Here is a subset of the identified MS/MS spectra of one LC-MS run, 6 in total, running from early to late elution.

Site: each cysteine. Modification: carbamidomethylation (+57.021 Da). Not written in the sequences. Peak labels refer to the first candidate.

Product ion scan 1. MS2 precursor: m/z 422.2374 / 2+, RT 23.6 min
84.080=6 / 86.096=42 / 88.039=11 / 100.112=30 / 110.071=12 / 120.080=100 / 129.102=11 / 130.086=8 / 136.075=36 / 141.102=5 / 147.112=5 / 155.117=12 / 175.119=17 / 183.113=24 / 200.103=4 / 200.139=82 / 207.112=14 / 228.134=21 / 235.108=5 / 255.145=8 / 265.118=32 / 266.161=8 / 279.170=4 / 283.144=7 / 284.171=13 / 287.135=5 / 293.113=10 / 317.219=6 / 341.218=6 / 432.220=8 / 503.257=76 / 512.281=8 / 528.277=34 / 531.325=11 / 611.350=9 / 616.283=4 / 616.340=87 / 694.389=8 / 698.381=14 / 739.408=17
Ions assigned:
86.096,imm. L/I
175.119,y1
200.103,AQ internal
200.139,a2
228.134,b2
287.135,y2-NH3
341.218,b3
432.220,y3
503.257,y4
616.340,y5
Proposed peptide: NLIAQER - 0.95
PTMs: none; Elemental formula: C35H62N12O12; Matched intensity: 42%; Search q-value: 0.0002; Precursor neutral mass: 842.460 Da

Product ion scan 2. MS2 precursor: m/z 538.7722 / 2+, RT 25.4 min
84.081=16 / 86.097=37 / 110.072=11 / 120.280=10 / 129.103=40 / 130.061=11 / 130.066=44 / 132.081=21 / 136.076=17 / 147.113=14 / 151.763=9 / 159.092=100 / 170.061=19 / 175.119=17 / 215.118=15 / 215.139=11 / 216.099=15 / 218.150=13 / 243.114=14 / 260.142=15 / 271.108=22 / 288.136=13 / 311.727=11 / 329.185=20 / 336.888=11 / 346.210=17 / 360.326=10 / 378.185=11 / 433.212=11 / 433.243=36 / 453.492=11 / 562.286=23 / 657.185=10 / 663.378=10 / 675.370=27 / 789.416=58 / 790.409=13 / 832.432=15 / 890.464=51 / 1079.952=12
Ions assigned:
84.081,imm. K-NH3
86.097,imm. L/I
129.103,y1-H2O
147.113,y1
159.092,imm. W
216.099,TN internal
218.150,y2
260.142,a2
288.136,b2
329.185,y3-NH3
346.210,y3
433.243,y4
562.286,y5
675.370,y6
789.416,y7
890.464,y8
Proposed peptide: WTNLESQAK - 0.99
PTMs: none; Elemental formula: C47H73N13O16; Matched intensity: 59%; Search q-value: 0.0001; Precursor neutral mass: 1075.530 Da

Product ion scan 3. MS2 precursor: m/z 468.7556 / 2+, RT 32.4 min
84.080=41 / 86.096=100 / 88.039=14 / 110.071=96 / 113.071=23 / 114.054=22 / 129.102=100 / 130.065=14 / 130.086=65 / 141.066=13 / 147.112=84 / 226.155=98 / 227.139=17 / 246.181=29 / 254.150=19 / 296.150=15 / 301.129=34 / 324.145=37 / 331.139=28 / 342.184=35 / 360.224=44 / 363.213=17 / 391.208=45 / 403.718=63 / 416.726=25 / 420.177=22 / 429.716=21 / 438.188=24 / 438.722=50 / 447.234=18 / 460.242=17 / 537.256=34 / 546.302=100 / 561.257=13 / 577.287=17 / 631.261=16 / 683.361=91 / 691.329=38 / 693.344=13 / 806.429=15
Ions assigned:
84.080,imm. K-NH3
129.102,y1-H2O
130.086,y1-NH3
147.112,y1
246.181,y2
360.224,y3
363.213,a3
391.208,b3
416.726,y6-NH3 2+
460.242,precursor-NH3 2+
546.302,y4
577.287,b4
691.329,b5
Proposed peptide: SRFWNVK - 0.98
PTMs: none; Elemental formula: C44H65N13O10; Matched intensity: 40%; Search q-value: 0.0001; Precursor neutral mass: 935.497 Da

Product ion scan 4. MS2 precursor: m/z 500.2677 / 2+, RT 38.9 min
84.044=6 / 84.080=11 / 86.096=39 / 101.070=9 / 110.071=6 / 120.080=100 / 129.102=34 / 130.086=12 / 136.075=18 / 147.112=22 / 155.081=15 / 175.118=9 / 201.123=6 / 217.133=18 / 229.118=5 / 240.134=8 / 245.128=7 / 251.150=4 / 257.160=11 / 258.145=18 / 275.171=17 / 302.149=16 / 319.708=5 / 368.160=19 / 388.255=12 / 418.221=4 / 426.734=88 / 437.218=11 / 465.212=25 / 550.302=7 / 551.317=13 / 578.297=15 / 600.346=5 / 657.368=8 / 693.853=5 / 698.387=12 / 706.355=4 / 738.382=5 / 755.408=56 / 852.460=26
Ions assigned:
84.044,imm. Q-NH3
84.080,imm. K-NH3
86.096,imm. L/I
101.070,imm. Q
120.080,imm. F
129.102,y1-H2O
130.086,y1-NH3
136.075,imm. Y
147.112,y1
155.081,PG internal
217.133,a2
245.128,b2
257.160,y2-H2O
258.145,y2-NH3
275.171,y2
302.149,b3
368.160,GFY internal
388.255,y3
418.221,y7-NH3 2+
426.734,y7 2+
465.212,PGFY internal
551.317,y4
578.297,PGFYI internal
698.387,y5
706.355,PGFYIQ internal
738.382,y6-NH3
755.408,y6
852.460,y7
Proposed peptide: FPGFYIQK - 0.99
PTMs: none; Elemental formula: C51H70N10O11; Matched intensity: 89%; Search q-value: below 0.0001; Precursor neutral mass: 998.521 Da

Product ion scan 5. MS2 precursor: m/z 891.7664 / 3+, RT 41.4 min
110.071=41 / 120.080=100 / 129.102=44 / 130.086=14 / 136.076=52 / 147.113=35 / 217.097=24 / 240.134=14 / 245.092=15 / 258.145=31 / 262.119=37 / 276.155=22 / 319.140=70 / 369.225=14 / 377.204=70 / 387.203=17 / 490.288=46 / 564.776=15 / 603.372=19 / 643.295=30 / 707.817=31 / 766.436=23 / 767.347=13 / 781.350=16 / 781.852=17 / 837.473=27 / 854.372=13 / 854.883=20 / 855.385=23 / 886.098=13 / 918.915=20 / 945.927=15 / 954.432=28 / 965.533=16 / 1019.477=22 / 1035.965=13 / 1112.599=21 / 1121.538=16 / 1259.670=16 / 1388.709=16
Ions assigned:
110.071,imm. H
120.080,imm. F
129.102,y1-H2O
130.086,y1-NH3
136.076,imm. Y
147.113,y1
245.092,b2-NH3
258.145,y2-H2O
262.119,b2
276.155,y2
319.140,b3
377.204,y3
490.288,y4
603.372,y5
643.295,b11 2+
707.817,b12 2+
766.436,y6
781.350,b13 2+
781.852,b13 2+ iso1
837.473,y7
854.883,b14 2+
855.385,b14 2+ iso1
886.098,precursor-NH3 3+
918.915,b15 2+
945.927,b16-NH3 2+
954.432,b16 2+
965.533,y8
1019.477,b9
1035.965,b17 2+
1112.599,y9
1121.538,y18 2+
1259.670,y10
1388.709,y11
Proposed peptide: FNGLSKDEQHEEFFQAYIITEK - 0.99
PTMs: none; Elemental formula: C122H177N29O39; Matched intensity: 90%; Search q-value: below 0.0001; Precursor neutral mass: 2672.277 Da

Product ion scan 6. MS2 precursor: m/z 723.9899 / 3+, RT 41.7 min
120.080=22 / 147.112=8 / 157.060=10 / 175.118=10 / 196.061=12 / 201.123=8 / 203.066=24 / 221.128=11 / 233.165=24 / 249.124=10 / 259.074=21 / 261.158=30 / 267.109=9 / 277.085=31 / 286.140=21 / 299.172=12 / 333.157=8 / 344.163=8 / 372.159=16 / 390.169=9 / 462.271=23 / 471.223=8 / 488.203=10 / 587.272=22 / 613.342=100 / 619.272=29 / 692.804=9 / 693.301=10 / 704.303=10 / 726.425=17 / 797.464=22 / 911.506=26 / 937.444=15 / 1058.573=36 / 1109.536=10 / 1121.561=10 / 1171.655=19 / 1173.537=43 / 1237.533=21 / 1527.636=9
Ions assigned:
120.080,imm. F
147.112,y1
203.066,b2
261.158,y2
286.140,DLG internal
299.172,LNA internal
333.157,NAF internal
488.203,b5
587.272,y10-CH4SO 2+
619.272,y10 2+
692.804,y11 2+
693.301,y11 2+ iso1
1173.537,y10-CH4SO
1237.533,y10
Proposed peptide: SDLGDLNAFPYM(+15.99)LHM(+15.99)GDNK - 0.90
PTMs: oxidation on M12 and oxidation on M15; Elemental formula: C93H140N24O32S2; Matched intensity: 36%; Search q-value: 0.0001; Precursor neutral mass: 2168.948 Da
Probable co-eluting peptide: EM(+15.99)IFNAIPNNLR, charge 2, m/z 724.37; its peaks: y1 175.118, b2 277.085, b3 390.169, y5 613.342, y6 726.425, y7 797.464, y8 911.506, y9 1058.573, y10 1171.655

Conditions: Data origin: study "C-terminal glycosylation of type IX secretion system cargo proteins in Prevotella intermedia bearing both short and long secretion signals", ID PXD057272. Taxonomy: Prevotella intermedia ATCC 25611 = DSM 20706. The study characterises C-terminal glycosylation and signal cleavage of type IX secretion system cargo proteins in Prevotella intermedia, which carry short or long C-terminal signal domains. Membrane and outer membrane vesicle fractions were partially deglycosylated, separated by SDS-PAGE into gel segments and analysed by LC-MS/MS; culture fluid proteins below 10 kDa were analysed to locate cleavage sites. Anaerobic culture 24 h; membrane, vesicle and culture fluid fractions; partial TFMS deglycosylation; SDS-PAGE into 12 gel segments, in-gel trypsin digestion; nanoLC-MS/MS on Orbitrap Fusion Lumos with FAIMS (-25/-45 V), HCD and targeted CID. The sample: strain: ATCC 25611; medium: brain-heart infusion and tryptic soy broth with hemin, vitamin K and cysteine; time: 24 h growth. The peptides come from proteins digested with trypsin. Acquisition was done on Orbitrap Fusion Lumos.